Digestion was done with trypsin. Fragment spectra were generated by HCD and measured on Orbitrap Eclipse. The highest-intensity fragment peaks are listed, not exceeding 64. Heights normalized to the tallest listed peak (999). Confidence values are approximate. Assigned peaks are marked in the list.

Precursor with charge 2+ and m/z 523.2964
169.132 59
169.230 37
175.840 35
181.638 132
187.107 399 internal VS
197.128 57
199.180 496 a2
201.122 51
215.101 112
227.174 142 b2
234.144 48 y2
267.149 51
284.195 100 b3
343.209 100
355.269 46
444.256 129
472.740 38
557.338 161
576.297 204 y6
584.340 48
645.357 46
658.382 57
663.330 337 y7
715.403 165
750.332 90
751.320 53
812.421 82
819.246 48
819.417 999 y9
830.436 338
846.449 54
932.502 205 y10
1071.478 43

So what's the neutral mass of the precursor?
1044.578 Da, calculated as (m/z − 1.00728) × 2.

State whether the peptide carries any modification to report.
No, nothing to report.

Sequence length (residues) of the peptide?
It has 11 residues.

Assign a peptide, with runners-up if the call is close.
ILGVSPSASSK
Estimated confidence: very high
Alternative assignments: none

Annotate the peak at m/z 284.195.
The ion b3 gives the peak at m/z 284.195; it corresponds to the first 3 residues (ILG), charge 1+.